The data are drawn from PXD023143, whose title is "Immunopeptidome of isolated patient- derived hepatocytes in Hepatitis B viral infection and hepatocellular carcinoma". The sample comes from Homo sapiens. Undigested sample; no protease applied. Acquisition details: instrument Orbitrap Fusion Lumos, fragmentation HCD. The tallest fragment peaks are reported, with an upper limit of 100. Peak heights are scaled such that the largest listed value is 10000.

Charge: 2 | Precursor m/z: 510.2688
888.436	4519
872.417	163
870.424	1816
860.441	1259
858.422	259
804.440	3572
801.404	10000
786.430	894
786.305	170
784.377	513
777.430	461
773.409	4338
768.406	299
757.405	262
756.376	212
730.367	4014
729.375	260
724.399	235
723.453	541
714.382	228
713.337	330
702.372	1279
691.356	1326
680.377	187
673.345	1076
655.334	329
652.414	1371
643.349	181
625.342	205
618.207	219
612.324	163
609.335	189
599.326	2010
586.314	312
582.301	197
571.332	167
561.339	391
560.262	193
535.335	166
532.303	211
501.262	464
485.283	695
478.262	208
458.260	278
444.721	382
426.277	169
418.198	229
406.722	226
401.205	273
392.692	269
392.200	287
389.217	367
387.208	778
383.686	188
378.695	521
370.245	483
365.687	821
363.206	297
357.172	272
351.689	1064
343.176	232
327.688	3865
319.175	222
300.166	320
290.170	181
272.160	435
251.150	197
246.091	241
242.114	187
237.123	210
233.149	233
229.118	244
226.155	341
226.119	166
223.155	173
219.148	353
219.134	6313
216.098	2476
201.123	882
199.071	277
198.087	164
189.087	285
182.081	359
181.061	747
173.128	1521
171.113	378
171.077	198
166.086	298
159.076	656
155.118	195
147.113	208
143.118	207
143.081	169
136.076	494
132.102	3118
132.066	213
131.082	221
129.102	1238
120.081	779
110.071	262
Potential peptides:
* SQIRNMASL, probability 99%
Calculated mass: 1018.5230 Da; Intensity explained: 68%; Cleavages seen: 7 of 8; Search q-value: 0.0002; Protein match: Aldehyde oxidase (AOX1, Q06278); Species: Homo sapiens; Residues whose order the peaks leave open: S1-Q2
Annotation: 801.404 b7, 219.134 y2, 888.436 b8, 773.409 a7, 730.367 b6, 804.440 y7, 132.102 y1, 216.098 b2, 599.326 b5, 870.424 b8-H2O, 691.356 y6, 702.372 a6, 860.441 a8, 673.345 y6-H2O, 786.430 y7-H2O, 201.123 y2-H2O, 365.687 b6++, 485.283 b4, 159.076 internal AS, 784.377 b7-NH3, 501.262 precursor-H2O++, 272.160 y3-H2O, 444.721 b8++, 713.337 b6-NH3, 300.166 b5++, 392.200 b7-H2O++, 199.071 b2-NH3, 401.205 b7++, 357.172 b6-NH3++, 392.692 b7-NH3++, 246.091 internal NM, 131.082 internal AS-CO, 582.301 b5-NH3, 290.170 y3, 571.332 a5, 198.087 b2-H2O